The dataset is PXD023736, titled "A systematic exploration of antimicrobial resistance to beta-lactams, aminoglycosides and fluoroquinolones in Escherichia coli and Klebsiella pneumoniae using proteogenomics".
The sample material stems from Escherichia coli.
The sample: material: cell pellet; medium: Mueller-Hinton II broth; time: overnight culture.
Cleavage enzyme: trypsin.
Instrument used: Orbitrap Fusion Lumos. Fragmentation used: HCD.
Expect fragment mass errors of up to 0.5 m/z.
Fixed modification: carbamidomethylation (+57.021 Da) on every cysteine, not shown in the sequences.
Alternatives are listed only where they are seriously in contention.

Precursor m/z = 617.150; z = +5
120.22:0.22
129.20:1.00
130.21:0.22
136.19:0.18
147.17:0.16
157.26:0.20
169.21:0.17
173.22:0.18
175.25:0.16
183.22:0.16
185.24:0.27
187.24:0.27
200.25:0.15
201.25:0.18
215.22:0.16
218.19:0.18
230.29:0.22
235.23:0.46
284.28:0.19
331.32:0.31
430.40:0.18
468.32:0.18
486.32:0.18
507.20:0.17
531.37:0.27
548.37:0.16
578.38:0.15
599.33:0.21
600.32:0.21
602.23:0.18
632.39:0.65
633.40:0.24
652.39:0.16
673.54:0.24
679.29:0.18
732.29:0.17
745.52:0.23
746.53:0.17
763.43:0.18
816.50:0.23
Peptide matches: {"TKPHVNVGTIGHVDHGKTTLTAAITTVLAK picked at isotope +1": 0.60, "TKPHVN(deam)VGTIGHVDHGKTTLTAAITTVLAK": 0.25}
Deamidation and a 13C precursor both add about 1 Da.
Protein match: Elongation factor Tu (tufA, P0A6N3) | Protein positions: 9-38 | Species: Escherichia coli
Fragment ions, assuming the first:
120.22:0.22 none
129.20:1.00 y1-H2O+
130.21:0.22 none
136.19:0.18 none
147.17:0.16 y1+
157.26:0.20 none
169.21:0.17 none
173.22:0.18 none
175.25:0.16 none
183.22:0.16 none
185.24:0.27 none
187.24:0.27 none
200.25:0.15 none
201.25:0.18 none
215.22:0.16 none
218.19:0.18 y2+
230.29:0.22 b2+
235.23:0.46 none
284.28:0.19 none
331.32:0.31 y3+
430.40:0.18 y4+
468.32:0.18 none
486.32:0.18 none
507.20:0.17 none
531.37:0.27 y5+
548.37:0.16 none
578.38:0.15 none
599.33:0.21 none
600.32:0.21 none
602.23:0.18 none
632.39:0.65 y6+
633.40:0.24 y6+ isotope
652.39:0.16 y13++
673.54:0.24 none
679.29:0.18 none
732.29:0.17 none
745.52:0.23 y7+
746.53:0.17 none
763.43:0.18 none
816.50:0.23 y8+